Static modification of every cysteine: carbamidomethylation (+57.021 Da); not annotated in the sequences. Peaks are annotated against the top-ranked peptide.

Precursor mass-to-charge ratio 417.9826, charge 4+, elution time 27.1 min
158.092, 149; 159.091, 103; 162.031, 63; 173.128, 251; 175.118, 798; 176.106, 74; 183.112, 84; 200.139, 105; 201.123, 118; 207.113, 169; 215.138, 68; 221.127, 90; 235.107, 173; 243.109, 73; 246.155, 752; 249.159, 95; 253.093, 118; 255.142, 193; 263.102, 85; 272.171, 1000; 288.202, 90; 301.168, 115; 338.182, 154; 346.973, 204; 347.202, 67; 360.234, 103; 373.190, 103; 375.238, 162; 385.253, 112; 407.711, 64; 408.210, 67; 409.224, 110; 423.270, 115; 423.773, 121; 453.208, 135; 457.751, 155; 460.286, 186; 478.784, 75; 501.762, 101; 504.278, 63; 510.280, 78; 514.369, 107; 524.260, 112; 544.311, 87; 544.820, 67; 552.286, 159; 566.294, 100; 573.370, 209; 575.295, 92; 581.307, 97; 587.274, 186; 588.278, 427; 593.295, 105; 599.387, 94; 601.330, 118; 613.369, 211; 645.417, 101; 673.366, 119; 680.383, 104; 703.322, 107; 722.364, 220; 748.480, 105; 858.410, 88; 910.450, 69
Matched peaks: 175.118 y1, 272.171 y2, 385.253 y3, 613.369 y5, 201.123 b2, 338.182 b3, 453.208 b4, 566.294 b5, 593.295 b10++, 158.092 y1-NH3, 255.142 y2-NH3, 183.112 b2-H2O, 910.450 b8-H2O, 173.128 a2
First choice: SLHDLNFTKEVIPR (prob. 99%)
Modifications: none | Theoretical neutral mass: 1667.8995 Da | Precursor error: +1.1 ppm | Bonds covered: 9 of 13 | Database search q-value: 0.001 | Observed mass: 1667.901 Da | Order not fixed by the main ion series: S1-L2, N6-K9

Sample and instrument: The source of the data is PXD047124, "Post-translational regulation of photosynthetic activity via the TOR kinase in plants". Organism: Nicotiana benthamiana. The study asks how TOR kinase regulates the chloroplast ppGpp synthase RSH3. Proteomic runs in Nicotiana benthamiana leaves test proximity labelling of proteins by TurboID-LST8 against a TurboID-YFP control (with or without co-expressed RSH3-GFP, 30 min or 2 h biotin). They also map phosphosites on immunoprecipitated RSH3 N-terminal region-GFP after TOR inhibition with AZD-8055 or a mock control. Enzymatic digestion was performed using trypsin. Instrument: Q Exactive, HCD.